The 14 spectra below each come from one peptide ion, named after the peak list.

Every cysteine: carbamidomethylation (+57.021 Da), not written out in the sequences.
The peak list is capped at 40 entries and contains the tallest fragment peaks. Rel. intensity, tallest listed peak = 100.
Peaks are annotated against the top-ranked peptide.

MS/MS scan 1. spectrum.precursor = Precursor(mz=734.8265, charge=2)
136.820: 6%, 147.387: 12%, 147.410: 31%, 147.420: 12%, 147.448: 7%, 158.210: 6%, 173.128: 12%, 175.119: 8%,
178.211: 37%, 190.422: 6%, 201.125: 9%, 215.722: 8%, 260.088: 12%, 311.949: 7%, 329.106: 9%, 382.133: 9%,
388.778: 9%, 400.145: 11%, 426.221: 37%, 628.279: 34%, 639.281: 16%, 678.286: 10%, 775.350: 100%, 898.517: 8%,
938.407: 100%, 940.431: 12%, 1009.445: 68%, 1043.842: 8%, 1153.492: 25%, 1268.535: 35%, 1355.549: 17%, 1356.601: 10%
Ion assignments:
173.128: a2
175.119: y1
201.125: b2
260.088: int. SDG
426.221: y3
628.279: y5
678.286: y12(2+)
775.350: y6
938.407: y7
1009.445: y8
1153.492: y10
1268.535: y11
1355.549: y12
Best match: ISDGSAYFSDHNR
Confidence in the match: 0.99
Calculated mass: 1467.6379 Da
Matched intensity: 68%
Bonds covered: 9 of 12
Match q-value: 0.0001
Residues the ladder does not order: G4-S5, S9-D10, H11-N12

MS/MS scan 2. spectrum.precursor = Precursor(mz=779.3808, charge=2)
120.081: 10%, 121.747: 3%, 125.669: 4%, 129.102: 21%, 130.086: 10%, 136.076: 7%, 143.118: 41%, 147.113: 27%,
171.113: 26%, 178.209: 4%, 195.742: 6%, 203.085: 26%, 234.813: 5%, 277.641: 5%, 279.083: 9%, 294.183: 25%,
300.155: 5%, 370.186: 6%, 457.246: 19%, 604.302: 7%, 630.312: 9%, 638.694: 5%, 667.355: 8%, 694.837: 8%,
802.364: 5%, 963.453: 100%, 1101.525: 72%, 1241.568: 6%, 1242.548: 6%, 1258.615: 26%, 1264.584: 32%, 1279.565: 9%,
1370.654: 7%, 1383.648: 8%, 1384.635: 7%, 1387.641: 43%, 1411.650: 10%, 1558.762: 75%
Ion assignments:
120.081: imm F
129.102: y1-H2O
130.086: y1-NH3
136.076: imm Y
143.118: a2
147.113: y1
171.113: b2
294.183: y2
300.155: b3
457.246: y3
1101.525: b10
1241.568: y10-NH3
1258.615: y10
1264.584: b11
1383.648: a12
1387.641: y11
1411.650: b12
Best match: AVESSNLREDYFK
Confidence in the match: 0.90
Calculated mass: 1556.7471 Da
Matched intensity: 56%
Bonds covered: 5 of 12
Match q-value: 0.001
Residues the ladder does not order: A1-V2, S4-D10

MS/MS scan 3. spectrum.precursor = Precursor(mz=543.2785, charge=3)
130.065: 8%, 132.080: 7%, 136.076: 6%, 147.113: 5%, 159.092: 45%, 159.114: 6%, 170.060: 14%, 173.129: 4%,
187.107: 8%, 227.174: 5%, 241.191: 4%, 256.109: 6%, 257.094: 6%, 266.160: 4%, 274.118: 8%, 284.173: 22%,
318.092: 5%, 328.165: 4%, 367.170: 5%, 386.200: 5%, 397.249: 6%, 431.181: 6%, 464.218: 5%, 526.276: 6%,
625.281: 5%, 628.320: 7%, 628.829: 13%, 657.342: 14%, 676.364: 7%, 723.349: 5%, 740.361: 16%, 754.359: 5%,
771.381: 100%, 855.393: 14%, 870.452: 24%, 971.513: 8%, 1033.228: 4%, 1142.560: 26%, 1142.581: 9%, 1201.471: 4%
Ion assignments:
147.113: y1
159.092: imm W
159.114: int. SV-CO
187.107: int. SV
256.109: b2-H2O
266.160: y2-H2O
274.118: b2
284.173: y2
386.200: y6(2+)
397.249: y3
628.320: y11(2+)
657.342: b6
740.361: b7-H2O
754.359: y6-NH3
771.381: y6
870.452: y7
971.513: b9
1142.560: y10
Best match: WSVLGNTVNEMLHK
Confidence in the match: 0.99
Calculated mass: 1626.8188 Da
Matched intensity: 68%
Bonds covered: 10 of 13
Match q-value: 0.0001
Residues the ladder does not order: W1-S2, G5-N6, E10-M11

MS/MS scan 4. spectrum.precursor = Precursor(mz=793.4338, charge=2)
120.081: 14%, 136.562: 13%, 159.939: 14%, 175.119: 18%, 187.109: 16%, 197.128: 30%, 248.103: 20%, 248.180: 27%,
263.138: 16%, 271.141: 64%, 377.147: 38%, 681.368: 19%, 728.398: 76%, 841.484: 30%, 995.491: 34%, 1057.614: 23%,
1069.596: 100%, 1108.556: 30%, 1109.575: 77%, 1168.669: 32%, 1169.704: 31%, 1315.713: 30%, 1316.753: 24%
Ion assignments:
120.081: imm F
271.141: b3
728.398: y6
841.484: y7
1069.596: y9
1168.669: y10
Best match: AAQFVDLLGYFTLK
Confidence in the match: 0.90
Calculated mass: 1584.8552 Da
Matched intensity: 41%
Bonds covered: 5 of 13
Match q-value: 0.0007
Residues the ladder does not order: A1-Q3, D6-L7, G9-K14

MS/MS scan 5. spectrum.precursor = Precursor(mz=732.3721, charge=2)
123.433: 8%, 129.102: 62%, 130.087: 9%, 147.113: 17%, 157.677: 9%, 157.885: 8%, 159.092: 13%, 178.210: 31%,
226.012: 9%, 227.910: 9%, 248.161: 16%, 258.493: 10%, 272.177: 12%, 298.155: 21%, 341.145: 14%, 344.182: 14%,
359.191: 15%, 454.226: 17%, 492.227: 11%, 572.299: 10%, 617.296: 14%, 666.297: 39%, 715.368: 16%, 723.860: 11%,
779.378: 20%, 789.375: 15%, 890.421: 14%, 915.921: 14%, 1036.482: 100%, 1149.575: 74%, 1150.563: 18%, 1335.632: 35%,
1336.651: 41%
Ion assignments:
129.102: y1-H2O
130.087: y1-NH3
147.113: y1
159.092: imm W
248.161: y2
298.155: b2-NH3
359.191: y3-H2O
454.226: y8(2+)
492.227: y4
666.297: y6
723.860: prec-NH3(2+)
779.378: y7
890.421: y8-NH3
1036.482: y9
1149.575: y10
1335.632: y11
Best match: KWIEQLSSDETK
Confidence in the match: 0.99
Calculated mass: 1462.7304 Da
Matched intensity: 65%
Bonds covered: 9 of 11
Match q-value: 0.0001
Residues the ladder does not order: D9-E10

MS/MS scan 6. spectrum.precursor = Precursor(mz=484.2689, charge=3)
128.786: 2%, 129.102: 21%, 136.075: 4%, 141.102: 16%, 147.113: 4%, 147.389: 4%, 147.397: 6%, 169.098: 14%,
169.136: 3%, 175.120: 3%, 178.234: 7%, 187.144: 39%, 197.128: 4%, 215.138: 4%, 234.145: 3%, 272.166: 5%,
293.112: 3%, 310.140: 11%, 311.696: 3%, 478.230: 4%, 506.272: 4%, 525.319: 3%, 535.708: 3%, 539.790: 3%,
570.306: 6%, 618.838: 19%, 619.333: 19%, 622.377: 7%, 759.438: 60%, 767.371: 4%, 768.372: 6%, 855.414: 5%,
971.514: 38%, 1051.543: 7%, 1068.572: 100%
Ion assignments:
141.102: int. PA-CO
169.098: int. PA
175.120: y1
187.144: a2
197.128: b2-H2O
215.138: b2
310.140: int. PPD
311.696: y5(2+)
478.230: int. PAPPD
525.319: y4
570.306: y10(2+)
618.838: y11(2+)
622.377: y5
759.438: y6
971.514: y8
1051.543: y9-NH3
1068.572: y9
Best match: TLPAPPDHPPRPR
Confidence in the match: 0.99
Calculated mass: 1449.7841 Da
Matched intensity: 76%
Bonds covered: 8 of 12
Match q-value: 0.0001
Residues the ladder does not order: T1-L2, P6-D7, P10-P12

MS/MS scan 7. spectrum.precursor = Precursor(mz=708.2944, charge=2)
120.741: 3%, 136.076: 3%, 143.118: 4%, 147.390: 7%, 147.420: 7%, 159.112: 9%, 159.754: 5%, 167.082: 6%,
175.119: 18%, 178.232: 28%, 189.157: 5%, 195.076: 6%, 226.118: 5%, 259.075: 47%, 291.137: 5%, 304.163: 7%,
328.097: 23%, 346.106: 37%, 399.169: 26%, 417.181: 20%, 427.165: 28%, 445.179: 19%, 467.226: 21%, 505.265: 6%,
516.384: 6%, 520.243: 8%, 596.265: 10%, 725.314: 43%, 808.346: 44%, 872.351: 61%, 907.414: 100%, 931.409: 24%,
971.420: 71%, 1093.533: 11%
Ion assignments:
136.076: imm Y
175.119: y1
195.076: b2-CH4SO
259.075: b2
304.163: y2
328.097: b3-H2O
346.106: b3
417.181: a4
427.165: b4-H2O
445.179: b4
467.226: y3
596.265: y4
725.314: y5
808.346: y6-CH4SO
872.351: y6
907.414: y7-CH4SO
971.420: y7
Best match: [-17.0265]-QM[+15.9949]SVVM[+15.9949]EEYER
Confidence in the match: 0.99
Calculated mass: 1414.5745 Da
Matched intensity: 77%
Bonds covered: 9 of 10
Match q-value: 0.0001
Residues the ladder does not order: Q1-M2

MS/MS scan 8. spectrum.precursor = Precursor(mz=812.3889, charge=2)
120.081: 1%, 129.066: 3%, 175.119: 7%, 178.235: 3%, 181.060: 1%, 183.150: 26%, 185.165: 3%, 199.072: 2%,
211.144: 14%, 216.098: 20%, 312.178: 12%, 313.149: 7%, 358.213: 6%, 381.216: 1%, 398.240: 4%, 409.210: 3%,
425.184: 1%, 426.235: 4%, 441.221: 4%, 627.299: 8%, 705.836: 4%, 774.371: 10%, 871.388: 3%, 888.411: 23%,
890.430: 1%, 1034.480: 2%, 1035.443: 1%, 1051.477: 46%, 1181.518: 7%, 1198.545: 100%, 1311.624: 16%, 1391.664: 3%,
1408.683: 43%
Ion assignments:
120.081: imm F
175.119: y1
183.150: int. PI-CO
199.072: b2-NH3
211.144: int. PI
216.098: b2
312.178: y2
313.149: b3
358.213: int. PIF
398.240: a4
409.210: b4-NH3
425.184: int. FYN
426.235: b4
441.221: y3
627.299: y4
774.371: y5
871.388: y6-NH3
888.411: y6
1051.477: y7
1181.518: y8-NH3
1198.545: y8
1311.624: y9
1391.664: y10-NH3
1408.683: y10
Best match: TNPIFYNFWEHR
Confidence in the match: 0.99
Calculated mass: 1622.7630 Da
Matched intensity: 95%
Bonds covered: 10 of 11
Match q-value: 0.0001
Residues the ladder does not order: T1-N2

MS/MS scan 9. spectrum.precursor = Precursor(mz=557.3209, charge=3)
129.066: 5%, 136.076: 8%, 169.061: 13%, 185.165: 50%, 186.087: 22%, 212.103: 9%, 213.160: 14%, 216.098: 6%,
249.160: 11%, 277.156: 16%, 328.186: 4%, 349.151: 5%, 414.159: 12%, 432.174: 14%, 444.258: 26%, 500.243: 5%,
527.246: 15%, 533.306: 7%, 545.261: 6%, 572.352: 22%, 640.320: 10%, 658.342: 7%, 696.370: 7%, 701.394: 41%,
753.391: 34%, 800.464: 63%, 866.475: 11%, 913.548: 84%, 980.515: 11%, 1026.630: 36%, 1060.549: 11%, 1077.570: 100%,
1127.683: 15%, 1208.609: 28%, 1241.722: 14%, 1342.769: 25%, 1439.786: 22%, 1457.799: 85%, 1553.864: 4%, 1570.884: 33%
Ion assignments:
185.165: a2
213.160: b2
216.098: int. TN
328.186: b3
432.174: int. DTNT
444.258: y4
572.352: y5
701.394: y6
800.464: y7
913.548: y8
1026.630: y9
1127.683: y10
1241.722: y11
1342.769: y12
1439.786: y13-H2O
1457.799: y13
1553.864: y14-NH3
1570.884: y14
Best match: VLDTNTLLVEKPTAR
Confidence in the match: 0.99
Calculated mass: 1668.9410 Da
Matched intensity: 61%
Bonds covered: 11 of 14
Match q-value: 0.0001
Residues the ladder does not order: P12-R15

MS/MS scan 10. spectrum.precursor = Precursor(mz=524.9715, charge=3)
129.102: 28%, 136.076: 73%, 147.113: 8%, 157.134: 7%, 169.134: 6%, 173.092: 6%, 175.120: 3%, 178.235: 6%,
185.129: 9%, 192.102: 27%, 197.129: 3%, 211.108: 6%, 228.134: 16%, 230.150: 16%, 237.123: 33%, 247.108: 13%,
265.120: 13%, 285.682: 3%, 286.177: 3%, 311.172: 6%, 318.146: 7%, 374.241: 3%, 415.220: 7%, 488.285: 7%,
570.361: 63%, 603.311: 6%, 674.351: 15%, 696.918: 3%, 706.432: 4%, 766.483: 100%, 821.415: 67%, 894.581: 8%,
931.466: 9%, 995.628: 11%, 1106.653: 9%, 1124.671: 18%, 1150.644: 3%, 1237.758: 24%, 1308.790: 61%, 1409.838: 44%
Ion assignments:
129.102: y1-H2O
136.076: imm Y
147.113: y1
157.134: int. AL-CO
169.134: int. PV-CO
173.092: int. TA
185.129: int. AL
197.129: int. PV
228.134: int. NL
230.150: int. TK
237.123: a2
247.108: b2-H2O
265.120: b2
285.682: y5(2+)
286.177: int. TAL
311.172: int. PVN
318.146: b3-H2O
374.241: y3
415.220: int. TALE
570.361: y5
696.918: y13-NH3(2+)
766.483: y7
894.581: y8
995.628: y9
1106.653: y10-H2O
1124.671: y10
1237.758: y11
1308.790: y12
1409.838: y13
Best match: YTALETKPVPVNLK
Confidence in the match: 0.99
Calculated mass: 1571.8923 Da
Matched intensity: 80%
Bonds covered: 10 of 13
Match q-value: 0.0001
Residues the ladder does not order: P8-V9, P10-V11, N12-L13

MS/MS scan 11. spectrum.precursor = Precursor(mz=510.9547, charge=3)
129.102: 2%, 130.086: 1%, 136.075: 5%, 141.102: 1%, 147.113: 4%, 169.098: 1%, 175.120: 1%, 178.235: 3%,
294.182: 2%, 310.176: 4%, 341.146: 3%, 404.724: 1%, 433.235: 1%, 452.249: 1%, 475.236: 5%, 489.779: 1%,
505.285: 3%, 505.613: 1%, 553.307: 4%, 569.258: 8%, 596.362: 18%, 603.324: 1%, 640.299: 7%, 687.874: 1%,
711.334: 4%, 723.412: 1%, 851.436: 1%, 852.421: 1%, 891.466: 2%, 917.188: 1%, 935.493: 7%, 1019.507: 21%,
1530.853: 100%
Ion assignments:
175.120: y1
404.724: y7(2+)
433.235: y8(2+)
489.779: y9(2+)
505.285: prec-NH3(3+)
553.307: b5
596.362: y5
687.874: y13(2+)
723.412: b7
935.493: b9
1530.853: prec
Best match: RVAPELGPDAPRPR
Confidence in the match: 0.90
Calculated mass: 1529.8427 Da
Matched intensity: 63%
Bonds covered: 6 of 13
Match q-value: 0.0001
Residues the ladder does not order: V2-E5, P8-D9, A10-P13

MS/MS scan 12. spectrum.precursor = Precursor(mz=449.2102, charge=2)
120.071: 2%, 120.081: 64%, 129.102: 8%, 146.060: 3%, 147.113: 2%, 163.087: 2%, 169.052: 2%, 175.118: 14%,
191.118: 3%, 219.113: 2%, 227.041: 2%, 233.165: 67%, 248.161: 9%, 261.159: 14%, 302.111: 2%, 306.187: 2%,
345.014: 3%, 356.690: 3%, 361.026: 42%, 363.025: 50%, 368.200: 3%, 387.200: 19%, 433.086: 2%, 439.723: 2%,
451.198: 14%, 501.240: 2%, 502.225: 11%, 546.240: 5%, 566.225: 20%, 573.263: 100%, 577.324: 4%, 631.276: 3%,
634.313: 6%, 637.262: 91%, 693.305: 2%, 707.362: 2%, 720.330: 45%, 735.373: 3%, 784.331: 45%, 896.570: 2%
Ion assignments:
120.081: imm F
175.118: y1
191.118: int. FA-CO
219.113: int. FA
233.165: a2
261.159: b2
387.200: y3-CH4SO
451.198: y3
502.225: y4-CH4SO
566.225: y4
573.263: y5-CH4SO
637.262: y5
720.330: y6-CH4SO
784.331: y6
Best match: LFADM[+15.9949]ER
Confidence in the match: 0.98
Calculated mass: 896.4062 Da
Matched intensity: 75%
Bonds covered: 5 of 6
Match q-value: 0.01
Residues the ladder does not order: M5-E6

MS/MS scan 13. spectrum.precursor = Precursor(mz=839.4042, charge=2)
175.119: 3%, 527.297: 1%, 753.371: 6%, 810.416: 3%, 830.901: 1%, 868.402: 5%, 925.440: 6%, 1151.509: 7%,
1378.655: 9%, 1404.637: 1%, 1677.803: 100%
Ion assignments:
175.119: y1
527.297: b5
753.371: y7
810.416: b8
830.901: prec-NH3(2+)
868.402: y8
925.440: b9
1151.509: y11
1378.655: y13
1404.637: b14
1677.803: prec
Best match: AVEARPADDGFGSMVR
Confidence in the match: 0.90
Calculated mass: 1676.7941 Da
Matched intensity: 100%
Bonds covered: 6 of 15
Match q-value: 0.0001
Residues the ladder does not order: A1-E3, A4-R5, P6-D8, G10-M14

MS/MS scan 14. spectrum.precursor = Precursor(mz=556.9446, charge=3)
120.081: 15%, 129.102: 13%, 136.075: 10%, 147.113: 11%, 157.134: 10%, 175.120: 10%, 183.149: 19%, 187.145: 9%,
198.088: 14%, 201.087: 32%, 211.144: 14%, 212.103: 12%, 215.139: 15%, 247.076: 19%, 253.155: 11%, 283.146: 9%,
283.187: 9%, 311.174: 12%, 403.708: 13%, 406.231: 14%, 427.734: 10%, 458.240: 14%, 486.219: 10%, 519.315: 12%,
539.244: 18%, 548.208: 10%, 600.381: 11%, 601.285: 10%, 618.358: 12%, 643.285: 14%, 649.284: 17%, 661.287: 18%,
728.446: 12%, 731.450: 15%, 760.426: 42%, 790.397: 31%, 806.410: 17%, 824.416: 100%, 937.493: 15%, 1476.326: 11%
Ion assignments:
129.102: y1-H2O
147.113: y1
247.076: b2
403.708: y8-H2O(2+)
406.231: y4
519.315: y5
548.208: b5
661.287: b6
760.426: y8-CH4SO
806.410: y8-H2O
824.416: y8
Best match: MDAETLALGTM[+15.9949]IATSK
Confidence in the match: 0.99
Calculated mass: 1667.8110 Da
Matched intensity: 40%
Bonds covered: 7 of 15
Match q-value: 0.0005
Residues the ladder does not order: M1-D2, A3-T5, A7-L8, G9-M11, A13-S15

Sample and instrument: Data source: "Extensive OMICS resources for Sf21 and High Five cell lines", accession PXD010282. The study's record names Spodoptera frugiperda and Trichoplusia ni. Proteins were proteolysed with trypsin. Where isotope peaks gave a fragment's charge, it was converted to its singly charged m/z.